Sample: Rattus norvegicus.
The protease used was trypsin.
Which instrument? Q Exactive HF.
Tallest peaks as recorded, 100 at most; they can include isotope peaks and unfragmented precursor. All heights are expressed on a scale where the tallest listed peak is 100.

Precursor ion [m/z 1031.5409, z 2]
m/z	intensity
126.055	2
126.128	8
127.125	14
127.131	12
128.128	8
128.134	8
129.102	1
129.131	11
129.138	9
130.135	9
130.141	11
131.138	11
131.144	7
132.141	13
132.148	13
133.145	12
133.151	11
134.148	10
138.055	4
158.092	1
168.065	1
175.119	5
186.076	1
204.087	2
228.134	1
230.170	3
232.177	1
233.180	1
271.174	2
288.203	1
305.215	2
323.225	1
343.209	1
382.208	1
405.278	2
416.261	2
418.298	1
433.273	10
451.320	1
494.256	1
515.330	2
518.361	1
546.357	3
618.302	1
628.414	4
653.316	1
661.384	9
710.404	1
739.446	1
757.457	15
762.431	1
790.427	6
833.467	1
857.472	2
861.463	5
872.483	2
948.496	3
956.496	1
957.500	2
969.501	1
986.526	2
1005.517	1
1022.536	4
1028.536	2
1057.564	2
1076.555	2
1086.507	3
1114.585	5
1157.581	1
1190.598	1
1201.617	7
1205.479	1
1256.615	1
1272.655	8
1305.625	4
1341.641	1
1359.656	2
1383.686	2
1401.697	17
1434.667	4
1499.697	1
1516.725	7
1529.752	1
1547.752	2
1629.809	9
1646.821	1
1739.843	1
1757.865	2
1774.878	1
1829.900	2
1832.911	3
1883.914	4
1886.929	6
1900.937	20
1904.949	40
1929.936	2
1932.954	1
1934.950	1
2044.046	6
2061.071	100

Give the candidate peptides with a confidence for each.
(tmtpro)-QLDEASGANDEIVQLR
Probability: 99%

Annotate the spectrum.
reporter at 126.128, reporter at 127.125, reporter at 127.131, reporter at 128.128, reporter at 128.134, reporter at 129.131, reporter at 129.138, reporter at 130.135, reporter at 130.141, reporter at 131.138, reporter at 131.144, reporter at 132.141, reporter at 132.148, reporter at 133.145, reporter at 133.151, reporter at 134.148, y1-NH3+ at 158.092, y1+ at 175.119, internal-VQ at 228.134, y2-NH3+ at 271.174, y2+ at 288.203, cleaved tag at 305.215, a1+ at 405.278, y3+ at 416.261, b1+ at 433.273, y4+ at 515.330, a2+ at 518.361, b2+ at 546.357, y5+ at 628.414, b3+ at 661.384, y6-H2O+ at 739.446, y6+ at 757.457, a4+ at 762.431, b4+ at 790.427, a5+ at 833.467, b5+ at 861.463, y7+ at 872.483, b6+ at 948.496, y8-NH3+ at 969.501, y8+ at 986.526, b7+ at 1005.517, p-H2O++ at 1022.536, y9+ at 1057.564, b8+ at 1076.555, y10+ at 1114.585, b9+ at 1190.598, y11+ at 1201.617, y12+ at 1272.655, b10+ at 1305.625, y13-H2O+ at 1383.686, y13+ at 1401.697, b11+ at 1434.667, y14-NH3+ at 1499.697, y14+ at 1516.725, b12-H2O+ at 1529.752, b12+ at 1547.752, y15+ at 1629.809, b13+ at 1646.821, b14-NH3+ at 1757.865, b14+ at 1774.878